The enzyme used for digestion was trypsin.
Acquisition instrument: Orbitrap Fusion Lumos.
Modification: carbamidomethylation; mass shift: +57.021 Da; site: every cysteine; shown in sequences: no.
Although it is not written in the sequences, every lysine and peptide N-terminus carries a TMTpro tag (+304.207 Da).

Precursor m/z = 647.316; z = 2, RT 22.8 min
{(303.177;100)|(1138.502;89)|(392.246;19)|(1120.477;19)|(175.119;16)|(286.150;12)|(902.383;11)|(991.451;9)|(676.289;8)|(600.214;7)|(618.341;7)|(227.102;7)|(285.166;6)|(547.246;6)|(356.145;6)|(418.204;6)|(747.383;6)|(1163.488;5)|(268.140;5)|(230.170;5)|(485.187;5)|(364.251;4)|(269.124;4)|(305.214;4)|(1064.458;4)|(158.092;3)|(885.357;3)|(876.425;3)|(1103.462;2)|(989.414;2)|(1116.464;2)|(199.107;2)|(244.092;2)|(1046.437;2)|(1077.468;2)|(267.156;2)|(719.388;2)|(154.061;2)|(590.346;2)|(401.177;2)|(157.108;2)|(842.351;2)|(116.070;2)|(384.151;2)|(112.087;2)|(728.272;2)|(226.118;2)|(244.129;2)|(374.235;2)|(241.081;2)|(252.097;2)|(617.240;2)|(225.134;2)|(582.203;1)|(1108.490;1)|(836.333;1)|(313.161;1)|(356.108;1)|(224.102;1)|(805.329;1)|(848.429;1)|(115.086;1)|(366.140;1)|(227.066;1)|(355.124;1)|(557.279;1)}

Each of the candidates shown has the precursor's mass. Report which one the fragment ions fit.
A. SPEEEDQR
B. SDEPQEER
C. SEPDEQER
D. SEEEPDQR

SPEEEDQR (A). Matched b and y ion counts: 12 for A, 3 for B, 5 for C and 7 for D.

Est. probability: 99%
Fragment matches: 303.177 y2, 392.246 b1, 175.119 y1, 286.150 y2-NH3, 902.383 y7, 991.451 b6, 676.289 y5, 600.214 int. PEEED, 618.341 b3, 227.102 int. PE, 285.166 y2-H2O, 547.246 y4, 356.145 int. PEE, 418.204 y3, 747.383 b4, 485.187 int. PEEE, 364.251 a1, 305.214 tag ion, 158.092 y1-NH3, 885.357 y7-NH3, 876.425 b5, 199.107 int. PE-CO, 244.092 int. DQ, 719.388 a4, 590.346 a3, 401.177 y3-NH3, 157.108 y1-H2O, 112.087 imm. R-NH3, 728.272 int. PEEEDQ, 805.329 y6, 848.429 a5